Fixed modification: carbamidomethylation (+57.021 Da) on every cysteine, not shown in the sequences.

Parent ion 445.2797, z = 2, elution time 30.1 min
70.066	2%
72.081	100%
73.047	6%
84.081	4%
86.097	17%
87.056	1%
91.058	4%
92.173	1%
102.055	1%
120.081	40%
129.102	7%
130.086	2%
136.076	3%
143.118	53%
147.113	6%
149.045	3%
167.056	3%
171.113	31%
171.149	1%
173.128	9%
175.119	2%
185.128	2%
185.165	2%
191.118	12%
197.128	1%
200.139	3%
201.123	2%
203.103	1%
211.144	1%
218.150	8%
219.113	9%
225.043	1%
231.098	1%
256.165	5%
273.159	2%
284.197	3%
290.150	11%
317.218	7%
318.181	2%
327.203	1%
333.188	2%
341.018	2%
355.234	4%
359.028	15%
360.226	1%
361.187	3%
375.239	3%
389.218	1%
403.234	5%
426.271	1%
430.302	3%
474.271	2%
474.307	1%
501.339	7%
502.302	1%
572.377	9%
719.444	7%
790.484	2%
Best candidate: VAFAALVAK (almost certain, 99%)
Calculated monoisotopic mass: 888.5433 Da
Bond coverage: 8 of 8
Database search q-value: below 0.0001
Source protein: Large ribosomal subunit protein bL20 (rplT, B6EN31)
Order not fixed by the main ion series: none
Peak annotations: 72.08 immonium V, 84.08 immonium K-NH3, 86.10 immonium L/I, 120.08 immonium F, 129.10 y1-H2O, 130.09 y1-NH3, 143.12 a2, 147.11 y1, 171.11 b2, 185.13 internal-AL, 191.12 internal-AF-CO, 200.14 y2-H2O, 201.12 y2-NH3, 218.15 y2, 219.11 internal-AF, 256.17 internal-AAL, 284.20 internal-ALV, 290.15 internal-AFA, 317.22 y3, 318.18 b3, 355.23 internal-AALV, 360.23 y7 2+, 361.19 internal-AFAA, 389.22 b4, 403.23 internal-FAAL, 430.30 y4, 501.34 y5, 572.38 y6, 719.44 y7, 790.48 y8

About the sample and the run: The sample derives from Aliivibrio salmonicida LFI1238. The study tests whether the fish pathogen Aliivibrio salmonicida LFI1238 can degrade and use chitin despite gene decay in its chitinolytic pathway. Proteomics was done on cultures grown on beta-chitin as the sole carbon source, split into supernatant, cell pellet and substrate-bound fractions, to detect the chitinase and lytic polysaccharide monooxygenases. Experimental condition: strain: LFI1238; medium: minimal medium with 1% beta-chitin as sole carbon source; time: mid-exponential phase. The enzyme used for digestion was trypsin. Note that the data were acquired on Q Exactive with HCD fragmentation.